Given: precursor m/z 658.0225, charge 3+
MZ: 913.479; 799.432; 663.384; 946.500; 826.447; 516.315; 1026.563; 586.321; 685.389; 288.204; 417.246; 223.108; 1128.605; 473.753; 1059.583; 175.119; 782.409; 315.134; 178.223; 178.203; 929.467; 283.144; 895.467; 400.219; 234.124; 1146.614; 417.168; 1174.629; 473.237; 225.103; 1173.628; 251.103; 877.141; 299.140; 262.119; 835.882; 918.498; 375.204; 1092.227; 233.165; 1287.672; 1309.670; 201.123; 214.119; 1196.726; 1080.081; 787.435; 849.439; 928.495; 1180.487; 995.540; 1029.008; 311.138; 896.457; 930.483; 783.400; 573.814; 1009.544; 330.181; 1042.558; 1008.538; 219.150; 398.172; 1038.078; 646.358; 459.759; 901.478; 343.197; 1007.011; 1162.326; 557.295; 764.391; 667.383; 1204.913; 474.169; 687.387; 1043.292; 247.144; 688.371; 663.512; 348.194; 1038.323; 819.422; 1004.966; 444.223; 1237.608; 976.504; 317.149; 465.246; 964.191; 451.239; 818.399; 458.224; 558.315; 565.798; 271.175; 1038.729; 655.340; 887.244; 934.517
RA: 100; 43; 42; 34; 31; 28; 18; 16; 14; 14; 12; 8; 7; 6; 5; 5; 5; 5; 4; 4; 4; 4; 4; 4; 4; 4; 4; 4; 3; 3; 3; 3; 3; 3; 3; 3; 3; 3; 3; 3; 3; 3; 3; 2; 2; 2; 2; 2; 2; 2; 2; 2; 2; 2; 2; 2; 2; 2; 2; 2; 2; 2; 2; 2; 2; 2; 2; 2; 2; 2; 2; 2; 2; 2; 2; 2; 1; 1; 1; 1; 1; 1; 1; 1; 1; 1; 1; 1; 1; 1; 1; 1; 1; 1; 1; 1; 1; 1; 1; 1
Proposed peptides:
1) KAGTDLVNFLSYFVELR | confident, 99%
Chemical formula: C92H142N22O26
Monoisotopic mass: 1971.0466 Da
Precursor mass error: -0.5 ppm
Bond coverage: 12 of 16
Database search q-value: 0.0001
Neutral mass: 1971.046 Da
Residues whose order the peaks leave open: K1-D5
What each peak is: 913.479 is y7, 799.432 is b8, 663.384 is y5, 946.500 is b9, 826.447 is y6, 516.315 is y4, 1026.563 is y8, 586.321 is b6, 685.389 is b7, 288.204 is y2, 417.246 is y3, 223.108 is int(SY-CO), 1128.605 is b11-H2O, 473.753 is b9^2+, 1059.583 is b10, 175.119 is y1, 782.409 is b8-NH3, 929.467 is b9-NH3, 283.144 is int(YF-CO), 895.467 is y7-H2O, 400.219 is b8^2+, 234.124 is int(NF-CO), 1146.614 is b11, 1174.629 is y9 isotope, 473.237 is b5, 1173.628 is y9, 251.103 is int(SY), 262.119 is int(NF), 375.204 is int(NFL), 1287.672 is y10, 1309.670 is b12, 201.123 is int(LS), 214.119 is int(VN), 928.495 is b9-H2O, 311.138 is int(YF), 896.457 is y7-NH3, 573.814 is b11^2+, 1009.544 is y8-NH3, 330.181 is int(FLS-H2O), 1042.558 is b10-NH3, 219.150 is int(FV-CO), 398.172 is int(SYF), 646.358 is y5-NH3, 343.197 is b7^2+, 667.383 is b7-H2O, 247.144 is int(FV), 348.194 is int(FLS), 271.175 is y2-NH3, 655.340 is b12^2+

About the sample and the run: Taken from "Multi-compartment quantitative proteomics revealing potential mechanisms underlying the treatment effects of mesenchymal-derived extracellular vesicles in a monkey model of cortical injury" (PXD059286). This one is from Macaca mulatta. Enzyme used for proteolysis: trypsin. Acquisition details: instrument Orbitrap Fusion Lumos, fragmentation HCD.